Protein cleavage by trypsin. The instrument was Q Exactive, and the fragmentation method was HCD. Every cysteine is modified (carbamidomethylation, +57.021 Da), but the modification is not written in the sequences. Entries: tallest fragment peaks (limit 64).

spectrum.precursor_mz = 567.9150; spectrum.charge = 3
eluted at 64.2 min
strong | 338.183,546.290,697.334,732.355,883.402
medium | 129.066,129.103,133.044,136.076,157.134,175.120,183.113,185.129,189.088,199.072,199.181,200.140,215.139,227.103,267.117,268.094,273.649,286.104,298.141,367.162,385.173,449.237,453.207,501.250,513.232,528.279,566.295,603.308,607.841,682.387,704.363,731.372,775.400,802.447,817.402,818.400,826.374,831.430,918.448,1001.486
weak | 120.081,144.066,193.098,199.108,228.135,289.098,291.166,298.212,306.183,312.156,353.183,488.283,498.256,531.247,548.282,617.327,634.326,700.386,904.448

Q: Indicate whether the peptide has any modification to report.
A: No, there is none to report.

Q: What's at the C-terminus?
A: Arginine, symbol R.

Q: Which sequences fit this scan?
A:
1) QVSSECQGEMLDYR (prob. 99%)

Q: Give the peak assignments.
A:
* 338.18 = y2
* 883.40 = y7
* 697.33 = y5
* 453.21 = y3
* 133.04 = imm. C(cam)
* 566.30 = y4
* 175.12 = y1
* 826.37 = y6
* 298.14 = b3-NH3
* 513.23 = b5-H2O
* 200.14 = a2
* 136.08 = imm. Y
* 385.17 = b4-NH3
* 548.28 = y4-H2O
* 531.25 = b5
* 228.14 = b2
Probable co-eluting peptide: ALLATETPEASAPGTSGK [z=3] - b2 185.13, y3 291.17, b3 298.21, y5 449.24, y6 546.29, y7 617.33, b7 700.39, y8 704.36, y9 775.40, y11 1001.49